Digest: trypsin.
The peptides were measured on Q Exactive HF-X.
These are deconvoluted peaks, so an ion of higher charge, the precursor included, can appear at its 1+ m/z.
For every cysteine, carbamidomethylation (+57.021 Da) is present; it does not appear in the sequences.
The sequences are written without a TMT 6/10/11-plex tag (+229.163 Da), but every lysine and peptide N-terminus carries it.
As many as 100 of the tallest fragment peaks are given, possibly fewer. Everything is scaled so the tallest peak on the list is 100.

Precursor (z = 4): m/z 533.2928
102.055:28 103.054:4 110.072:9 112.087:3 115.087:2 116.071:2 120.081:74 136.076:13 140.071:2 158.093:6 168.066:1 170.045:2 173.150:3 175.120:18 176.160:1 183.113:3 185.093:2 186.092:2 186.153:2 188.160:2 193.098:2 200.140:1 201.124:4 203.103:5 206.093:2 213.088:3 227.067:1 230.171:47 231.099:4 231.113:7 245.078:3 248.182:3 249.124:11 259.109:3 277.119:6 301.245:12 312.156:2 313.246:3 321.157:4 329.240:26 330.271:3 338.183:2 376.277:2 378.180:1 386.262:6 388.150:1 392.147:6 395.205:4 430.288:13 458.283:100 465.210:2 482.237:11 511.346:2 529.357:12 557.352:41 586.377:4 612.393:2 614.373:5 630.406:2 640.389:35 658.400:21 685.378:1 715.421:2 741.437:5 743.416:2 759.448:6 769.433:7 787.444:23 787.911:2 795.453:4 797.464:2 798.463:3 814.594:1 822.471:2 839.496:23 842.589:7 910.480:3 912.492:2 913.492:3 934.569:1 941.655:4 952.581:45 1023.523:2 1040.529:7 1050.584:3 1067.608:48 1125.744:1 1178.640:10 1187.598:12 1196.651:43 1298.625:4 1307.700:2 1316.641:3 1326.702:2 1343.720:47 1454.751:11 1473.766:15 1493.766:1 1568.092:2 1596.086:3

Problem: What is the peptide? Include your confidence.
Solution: VEVTEFEDIKSGYR, probability 99%

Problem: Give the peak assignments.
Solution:
mz,ion
458.28,b(2)
120.08,Imm-F
1067.61,y(7)
230.17,intact tag
1343.72,y(9)
952.58,y(6)
1196.65,y(8)
557.35,b(3)
640.39,b(4)-18
102.06,Imm-E
329.24,b(1)
839.50,y(5)
787.44,b(5)
658.40,b(4)
175.12,y(1)
430.29,a(2)
136.08,Imm-Y
301.25,a(1)
529.36,a(3)
482.24,y(4)
1454.75,y(10)-18
249.12,int(EF-28)
1178.64,y(8)-18
769.43,b(5)-18
277.12,int(EF)
158.09,y(1)-17
759.45,a(5)
392.15,int(FED)
203.10,int(TE-28)
201.12,int(VT)
395.21,y(3)
231.10,int(TE)
321.16,y(2)-17
586.38,int(DIK)
1050.58,y(7)-17
183.11,int(VT-18)
259.11,int(EF-18)
213.09,int(TE-18)
112.09,Imm-R-17
245.08,int(ED)
630.41,a(4)
822.47,y(5)-17
338.18,y(2)
465.21,y(4)-17
715.42,int(EDIK)
1326.70,y(9)-17
227.07,int(ED-18)
934.57,y(6)-18
378.18,y(3)-17

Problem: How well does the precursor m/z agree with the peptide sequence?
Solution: From the calculated m/z, 533.2925, an error of +0.5 ppm follows.

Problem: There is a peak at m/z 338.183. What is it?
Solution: It is y(2) at m/z 338.183: the last 2 residues (YR), charge 1+.

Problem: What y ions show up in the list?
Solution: y1, y2, y3, y4, y5, y6, y7, y8 and y9.